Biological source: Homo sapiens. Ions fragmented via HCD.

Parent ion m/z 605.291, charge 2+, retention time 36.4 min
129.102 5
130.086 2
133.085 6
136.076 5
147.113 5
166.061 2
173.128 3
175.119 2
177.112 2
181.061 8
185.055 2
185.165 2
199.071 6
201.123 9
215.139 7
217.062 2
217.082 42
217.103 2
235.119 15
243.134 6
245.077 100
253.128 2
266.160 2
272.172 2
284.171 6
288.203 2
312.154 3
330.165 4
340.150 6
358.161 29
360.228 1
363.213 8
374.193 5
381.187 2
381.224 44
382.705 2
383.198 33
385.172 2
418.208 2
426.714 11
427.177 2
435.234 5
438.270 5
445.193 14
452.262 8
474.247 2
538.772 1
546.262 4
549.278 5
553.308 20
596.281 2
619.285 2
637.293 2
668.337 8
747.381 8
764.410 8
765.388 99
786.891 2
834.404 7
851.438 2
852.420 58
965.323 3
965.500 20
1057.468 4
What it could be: {"DELSPN[+0.9840]TAPHK": 0.99}
Molecular formula: C51H80N14O20; Intensity explained: 87%; Source protein: Ferrochelatase, mitochondrial (FECH, P22830); Residues: 148-158; Taxon: Homo sapiens; Precursor neutral mass: 1208.567 Da
Identified fragments: 129.102 -> y(1)-H2O, 130.086 -> y(1)-NH3, 147.113 -> y(1), 173.128 -> LS-CO internal, 201.123 -> LS internal, 215.139 -> EL-CO internal, 217.082 -> a(2), 235.119 -> PH internal, 243.134 -> EL internal, 245.077 -> b(2), 266.160 -> y(2)-H2O, 284.171 -> y(2), 330.165 -> a(3), 340.150 -> b(3)-H2O, 358.161 -> b(3), 363.213 -> y(3)-H2O, 374.193 -> y(7)-H2O++, 381.224 -> y(3), 383.198 -> y(7)++, 385.172 -> PN[+0.9840]TA internal, 426.714 -> y(8)++, 435.234 -> y(4)-NH3, 445.193 -> b(4), 452.262 -> y(4), 474.247 -> y(9)-H2O++, 538.772 -> y(10)-H2O++, 553.308 -> y(5), 596.281 -> precursor-H2O++, 619.285 -> PN[+0.9840]TAPH internal, 668.337 -> y(6), 747.381 -> y(7)-H2O, 765.388 -> y(7), 834.404 -> y(8)-H2O, 852.420 -> y(8), 965.500 -> y(9)